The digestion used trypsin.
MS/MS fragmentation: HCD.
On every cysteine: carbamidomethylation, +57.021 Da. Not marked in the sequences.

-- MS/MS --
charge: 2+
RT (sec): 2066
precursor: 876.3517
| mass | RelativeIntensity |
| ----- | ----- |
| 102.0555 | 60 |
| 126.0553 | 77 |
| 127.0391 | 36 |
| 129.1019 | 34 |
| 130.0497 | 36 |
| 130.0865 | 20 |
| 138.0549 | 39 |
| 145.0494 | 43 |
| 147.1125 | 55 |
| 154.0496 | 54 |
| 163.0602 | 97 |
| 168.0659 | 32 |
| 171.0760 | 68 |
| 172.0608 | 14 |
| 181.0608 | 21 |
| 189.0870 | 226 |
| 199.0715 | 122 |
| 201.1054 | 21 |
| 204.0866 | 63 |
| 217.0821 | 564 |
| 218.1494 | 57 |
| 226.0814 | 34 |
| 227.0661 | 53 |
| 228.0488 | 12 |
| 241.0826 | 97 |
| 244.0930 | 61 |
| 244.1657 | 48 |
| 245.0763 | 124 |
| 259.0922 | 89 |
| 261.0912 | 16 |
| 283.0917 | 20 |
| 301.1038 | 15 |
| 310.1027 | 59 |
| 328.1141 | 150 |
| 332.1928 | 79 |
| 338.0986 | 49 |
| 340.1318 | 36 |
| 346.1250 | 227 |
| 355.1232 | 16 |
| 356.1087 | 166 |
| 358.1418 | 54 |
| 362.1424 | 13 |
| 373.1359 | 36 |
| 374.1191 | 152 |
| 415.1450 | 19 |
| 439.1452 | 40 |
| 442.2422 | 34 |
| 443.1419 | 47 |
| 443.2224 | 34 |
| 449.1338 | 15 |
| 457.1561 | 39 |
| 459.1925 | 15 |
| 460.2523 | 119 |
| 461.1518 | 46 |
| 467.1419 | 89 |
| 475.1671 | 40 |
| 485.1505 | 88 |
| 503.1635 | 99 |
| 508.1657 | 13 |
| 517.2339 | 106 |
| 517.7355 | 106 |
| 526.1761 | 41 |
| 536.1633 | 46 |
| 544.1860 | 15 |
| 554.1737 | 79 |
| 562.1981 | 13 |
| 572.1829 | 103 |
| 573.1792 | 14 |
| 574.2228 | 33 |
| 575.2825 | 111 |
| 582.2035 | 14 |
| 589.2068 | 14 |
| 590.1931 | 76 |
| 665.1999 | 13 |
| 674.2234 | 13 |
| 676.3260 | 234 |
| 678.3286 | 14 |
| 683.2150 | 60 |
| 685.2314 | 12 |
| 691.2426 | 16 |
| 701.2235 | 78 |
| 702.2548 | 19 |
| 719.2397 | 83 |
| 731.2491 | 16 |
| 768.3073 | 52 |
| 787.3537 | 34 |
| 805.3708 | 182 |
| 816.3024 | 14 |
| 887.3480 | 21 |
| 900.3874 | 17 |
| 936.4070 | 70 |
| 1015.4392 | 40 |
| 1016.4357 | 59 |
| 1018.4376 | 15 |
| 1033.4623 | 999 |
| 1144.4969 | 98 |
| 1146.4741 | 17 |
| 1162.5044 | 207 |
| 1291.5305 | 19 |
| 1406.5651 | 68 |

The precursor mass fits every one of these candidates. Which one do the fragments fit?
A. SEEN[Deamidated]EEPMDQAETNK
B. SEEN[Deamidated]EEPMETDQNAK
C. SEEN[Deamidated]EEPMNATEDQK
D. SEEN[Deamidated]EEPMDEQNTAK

SEEN[Deamidated]EEPMETDQNAK (B). b and y ions with a match: 15 for A, 18 for B, 15 for C and 16 for D.

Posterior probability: 99%
Fragment annotation: 1033.46 -> y(9) | 217.08 -> b(2) | 676.33 -> y(6) | 346.13 -> b(3) | 189.09 -> a(2) | 1162.50 -> y(10) | 805.37 -> y(7) | 356.11 -> internal EEN[Deamidated]-18 | 374.12 -> internal EEN[Deamidated] | 328.11 -> b(3)-18 | 245.08 -> internal EN[Deamidated] | 199.07 -> b(2)-18 | 460.25 -> y(4) | 575.28 -> y(5) | 517.74 -> y(9)^2 isotope | 517.23 -> y(9)^2 | 572.18 -> b(5)-18 | 503.16 -> internal EEN[Deamidated]E | 1144.50 -> y(10)-18 | 241.08 -> internal EE-18 | 259.09 -> internal EE | 719.24 -> b(6) | 332.19 -> y(3) | 701.22 -> b(6)-18 | 590.19 -> b(5) | 936.41 -> y(8) | 1406.57 -> y(12) | 244.09 -> internal DQ | 102.06 -> imm(E) | 1016.44 -> y(9)-17 | 218.15 -> y(2) | 147.11 -> y(1) | 358.14 -> internal EPM | 227.07 -> internal EN[Deamidated]-18 | 768.31 -> y(13)^2 | 443.14 -> b(4)-18 | 461.15 -> b(4) | 1015.44 -> y(9)-18 | 340.13 -> internal EPM-18 | 442.24 -> y(4)-18 | 443.22 -> y(4)-17 | 787.35 -> y(7)-18 | 129.10 -> y(1)-18 | 130.09 -> y(1)-17 | 691.24 -> a(6) | 261.09 -> internal ME | 459.19 -> internal PMET | 562.20 -> a(5)